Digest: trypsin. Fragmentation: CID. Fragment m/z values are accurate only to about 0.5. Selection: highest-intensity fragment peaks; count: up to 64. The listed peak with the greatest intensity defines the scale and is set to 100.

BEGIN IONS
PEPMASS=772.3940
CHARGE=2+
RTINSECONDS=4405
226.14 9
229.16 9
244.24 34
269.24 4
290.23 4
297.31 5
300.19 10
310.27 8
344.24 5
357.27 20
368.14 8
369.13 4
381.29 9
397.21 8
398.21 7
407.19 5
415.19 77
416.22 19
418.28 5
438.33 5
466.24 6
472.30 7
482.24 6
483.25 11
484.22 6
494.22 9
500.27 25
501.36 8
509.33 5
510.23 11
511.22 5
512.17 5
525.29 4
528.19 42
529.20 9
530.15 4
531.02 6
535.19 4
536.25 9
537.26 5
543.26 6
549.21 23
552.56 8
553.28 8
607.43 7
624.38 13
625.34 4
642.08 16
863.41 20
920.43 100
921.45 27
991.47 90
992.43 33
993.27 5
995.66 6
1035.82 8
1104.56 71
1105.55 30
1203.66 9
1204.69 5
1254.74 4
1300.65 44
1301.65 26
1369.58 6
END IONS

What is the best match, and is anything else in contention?
  DKPVLAGNSIMQDR | 0.90

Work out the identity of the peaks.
{"b2-H2O+": 226.14, "b2+": 244.24, "y2+": 290.23, "y3+": 418.28, "a5+": 525.29, "b5-H2O+": 535.19, "b5-NH3+": 536.25, "y4+": 549.21, "b5+": 553.28, "b6-NH3+": 607.43, "b6+": 624.38, "b6+ isotope": 625.34, "y12-H2O++": 642.08, "y7+": 863.41, "y8+": 920.43, "y8+ isotope": 921.45, "y9+": 991.47, "y9+ isotope": 992.43, "b10+": 995.66, "y10+": 1104.56, "y10+ isotope": 1105.55, "y11+": 1203.66, "y11+ isotope": 1204.69, "b12+": 1254.74, "y12+": 1300.65, "y12+ isotope": 1301.65, "b13+": 1369.58}

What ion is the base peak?
The peak at m/z 920.43 is assigned to y8+, which represents the last 8 residues (GNSIMQDR), charge 1+.

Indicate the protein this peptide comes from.
Oligoribonuclease (B9G79_12100, A0A1Z3N9V5, Bdellovibrio bacteriovorus), residues 96 to 109; it is shared, with other genes numbering 1.

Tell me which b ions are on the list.
b2, b5, b6, b10, b12 and b13.

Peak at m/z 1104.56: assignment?
m/z 1104.56 is assigned as y10+, that is, the last 10 residues (LAGNSIMQDR), charge 1+.